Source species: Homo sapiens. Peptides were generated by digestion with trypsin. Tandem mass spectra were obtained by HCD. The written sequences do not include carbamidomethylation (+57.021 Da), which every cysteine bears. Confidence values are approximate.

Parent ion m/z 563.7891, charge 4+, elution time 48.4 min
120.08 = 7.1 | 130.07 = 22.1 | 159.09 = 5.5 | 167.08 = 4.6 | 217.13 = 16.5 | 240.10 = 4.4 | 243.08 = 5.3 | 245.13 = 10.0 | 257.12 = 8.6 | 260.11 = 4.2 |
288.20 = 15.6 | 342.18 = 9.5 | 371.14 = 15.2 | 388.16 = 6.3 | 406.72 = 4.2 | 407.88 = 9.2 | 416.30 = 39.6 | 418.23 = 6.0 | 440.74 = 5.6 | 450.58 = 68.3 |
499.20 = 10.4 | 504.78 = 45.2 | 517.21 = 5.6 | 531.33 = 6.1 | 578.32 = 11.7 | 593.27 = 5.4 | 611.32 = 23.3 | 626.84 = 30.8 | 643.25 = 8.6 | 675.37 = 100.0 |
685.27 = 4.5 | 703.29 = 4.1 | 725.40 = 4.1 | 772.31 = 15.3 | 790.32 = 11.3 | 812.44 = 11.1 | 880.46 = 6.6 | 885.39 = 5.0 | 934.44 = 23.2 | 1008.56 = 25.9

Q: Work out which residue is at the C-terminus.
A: That is lysine (K).

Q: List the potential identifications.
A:
* EMQQWSIPPFPVSGHDIRK [0.99]

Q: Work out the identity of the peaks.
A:
  416.30 y3
  531.33 y4
  725.40 y6
  812.44 y7
  406.72 y7^2
  1008.56 y9
  504.78 y9^2
  578.32 y10^2
  626.84 y11^2
  418.23 y11^3
  675.37 y12^2
  450.58 y12^3
  517.21 b4
  703.29 b5
  790.32 b6
  243.08 b2-H2O
  371.14 b3-H2O
  499.20 b4-H2O
  772.31 b6-H2O
  885.39 b7-H2O
  217.13 internal PF-CO
  245.13 internal PF
  257.12 internal QQ
  260.11 internal MQ
  342.18 internal PPF
  388.16 internal MQQ
  593.27 internal PVSGHD
  120.08 Imm-F
  159.09 Imm-W

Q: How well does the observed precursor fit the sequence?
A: We calculate m/z 563.7875, so the error is +2.9 ppm.

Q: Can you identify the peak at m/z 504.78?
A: m/z 504.78 = y9^2; the last 9 residues (PVSGHDIRK), charge 2+.

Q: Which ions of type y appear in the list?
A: y3, y4, y6, y7, y9, y10, y11 and y12.